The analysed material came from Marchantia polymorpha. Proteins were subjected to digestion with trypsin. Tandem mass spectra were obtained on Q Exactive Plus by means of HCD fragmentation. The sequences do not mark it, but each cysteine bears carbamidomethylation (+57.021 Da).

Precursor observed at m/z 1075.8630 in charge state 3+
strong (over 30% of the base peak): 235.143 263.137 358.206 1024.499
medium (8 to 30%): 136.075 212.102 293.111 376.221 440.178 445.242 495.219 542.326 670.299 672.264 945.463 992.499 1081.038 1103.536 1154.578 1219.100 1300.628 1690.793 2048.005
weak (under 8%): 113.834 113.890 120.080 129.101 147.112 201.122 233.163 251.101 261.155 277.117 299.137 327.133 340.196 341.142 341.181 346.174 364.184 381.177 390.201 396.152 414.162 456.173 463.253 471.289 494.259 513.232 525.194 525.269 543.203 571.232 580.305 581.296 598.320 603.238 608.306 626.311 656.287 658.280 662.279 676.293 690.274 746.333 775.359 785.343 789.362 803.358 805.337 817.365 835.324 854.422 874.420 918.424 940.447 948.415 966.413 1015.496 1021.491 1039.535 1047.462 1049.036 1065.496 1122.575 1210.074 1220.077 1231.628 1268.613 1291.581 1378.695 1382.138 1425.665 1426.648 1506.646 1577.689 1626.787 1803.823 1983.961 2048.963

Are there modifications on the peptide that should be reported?
Yes, the peptide has oxidation on M20.

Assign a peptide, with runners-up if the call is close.
YVISYYEFIPAGDTEVFKPM(ox)TTDAIPNK - 0.99

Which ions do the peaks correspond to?
358.21 is y3, 1024.50 is y19++, 263.14 is b2, 235.14 is a2, 136.08 is imm. Y, 992.50 is y19-CH4SO++, 1103.54 is y10, 1081.04 is y20++, 440.18 is YEF internal, 1300.63 is y23++, 445.24 is b4-H2O, 376.22 is b3, 293.11 is YE internal, 1154.58 is y21++, 1219.10 is y22++, 212.10 is PN internal, 2048.01 is y19, 542.33 is y5, 396.15 is SYY-H2O internal, 414.16 is SYY internal, 129.10 is y1-H2O, 341.18 is y3-NH3, 340.20 is y3-H2O, 341.14 is PAGD internal, 463.25 is b4, 571.23 is PAGDTE internal, 608.31 is b5-H2O, 346.17 is ISY-H2O internal, 1039.54 is y10-CH4SO, 1378.70 is y12, 261.16 is y2, 1065.50 is b8, 1231.63 is y11, 543.20 is SYYE internal, 1015.50 is y19-H2O++, 1425.67 is y25++, 327.13 is YY internal, 201.12 is IS internal, 603.24 is YYEF internal, 456.17 is YYE internal, 1122.58 is y21-CH4SO++, 299.14 is YY-CO internal, 251.10 is SY internal, 277.12 is EF internal, 918.42 is b7, 364.18 is ISY internal, 1049.04 is y20-CH4SO++, 120.08 is imm. F, 471.29 is y4, 1382.14 is y24++, 147.11 is y1, 390.20 is EFI internal, 854.42 is y15++, 626.31 is b5, 598.32 is a5, 1210.07 is y22-H2O++, 940.45 is y17++, 1047.46 is b8-H2O

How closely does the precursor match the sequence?
Theoretical m/z 1075.8615; mass error +1.4 ppm.